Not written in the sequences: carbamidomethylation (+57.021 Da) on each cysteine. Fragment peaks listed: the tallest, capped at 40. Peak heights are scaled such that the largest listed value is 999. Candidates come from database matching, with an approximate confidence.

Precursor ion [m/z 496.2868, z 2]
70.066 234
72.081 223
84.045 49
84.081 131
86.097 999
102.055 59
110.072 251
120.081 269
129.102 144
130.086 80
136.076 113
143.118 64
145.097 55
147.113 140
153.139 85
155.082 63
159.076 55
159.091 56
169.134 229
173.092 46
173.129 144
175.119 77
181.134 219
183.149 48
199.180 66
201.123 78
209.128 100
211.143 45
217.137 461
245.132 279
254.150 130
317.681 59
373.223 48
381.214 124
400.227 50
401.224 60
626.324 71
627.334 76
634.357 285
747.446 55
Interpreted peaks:
147.113 → y1 +K
381.214 → y3 +FS
634.357 → y6 +PGV
317.681 → y6^2+
747.446 → y7 +I
245.132 → b2 +IM
129.102 → y1-H2O
130.086 → y1-NH3
217.137 → a2
155.082 → internal PG
183.149 → internal IP-CO
211.143 → internal IP
254.150 → internal PGV
70.066 → imm P
72.081 → imm V
84.081 → imm K-NH3
86.097 → imm L/I
120.081 → imm F
Likeliest peptide: IMIPGVFSK, 98%
Modified residues: none
Explained intensity: 65%
Bonds covered: 4 of 8
Source protein: ABC transporter domain-containing protein (pmp-4, O45730)
Protein positions: 83-91
Measured neutral mass: 990.559 Da
Order taken from the database: I1-M2, P4-V6, F7-S8

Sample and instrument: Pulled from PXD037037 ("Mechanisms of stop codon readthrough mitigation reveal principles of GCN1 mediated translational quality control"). The study covers Caenorhabditis elegans and Homo sapiens. The sample was digested using trypsin. Mass spectrometer Q Exactive HF, fragmentation HCD.